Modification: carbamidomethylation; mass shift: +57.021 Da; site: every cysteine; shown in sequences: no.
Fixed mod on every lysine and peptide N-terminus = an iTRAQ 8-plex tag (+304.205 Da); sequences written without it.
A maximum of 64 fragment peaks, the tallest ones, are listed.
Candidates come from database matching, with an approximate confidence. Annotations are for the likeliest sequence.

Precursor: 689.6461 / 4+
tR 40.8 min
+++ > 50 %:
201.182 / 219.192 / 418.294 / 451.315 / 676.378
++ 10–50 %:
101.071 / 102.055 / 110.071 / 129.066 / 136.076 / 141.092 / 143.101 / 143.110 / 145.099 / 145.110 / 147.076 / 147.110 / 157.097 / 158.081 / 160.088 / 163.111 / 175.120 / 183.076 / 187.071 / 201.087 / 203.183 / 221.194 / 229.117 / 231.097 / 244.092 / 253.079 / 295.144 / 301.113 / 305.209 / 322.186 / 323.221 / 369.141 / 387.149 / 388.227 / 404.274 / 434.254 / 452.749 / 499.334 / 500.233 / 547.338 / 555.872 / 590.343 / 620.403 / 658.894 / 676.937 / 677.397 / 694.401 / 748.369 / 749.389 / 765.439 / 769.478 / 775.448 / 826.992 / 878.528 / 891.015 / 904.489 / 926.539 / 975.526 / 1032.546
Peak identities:
y1	451.315
y3++	499.334
y4++	555.872
y5++	620.403
y6++	676.937
y8++	769.478
y9++	826.992
y11++	891.015
y12++	926.539
b1	418.294
b2	547.338
b3	676.378
b4	775.448
b5	904.489
b6	975.526
b7	1032.546
int. GAD	244.092
int. DGQ	301.113
Imm-Q	101.071
Imm-E	102.055
intact tag	305.209
Leading candidate: IEEVEAGADGQIEINKK
Confidence in the match: almost certain
Runners-up: n/a
Mods: only the fixed ones
Precursor error: +0.8 ppm
Share of listed intensity explained: 42%
Bond coverage: 14 of 16
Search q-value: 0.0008
Protein: Paramyosin (C7M84_006921, A0A3R7QCP1)
Location: 34-50
Species: Penaeus vannamei

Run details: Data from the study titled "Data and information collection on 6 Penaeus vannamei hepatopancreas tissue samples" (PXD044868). In terms of species, the sample is from Penaeus vannamei. Conditions of this sample: material: hepatopancreas; treatment: white spot syndrome virus infection; time: 12 h post infection. The digesting enzyme was trypsin. MS/MS acquired on Q Exactive HF.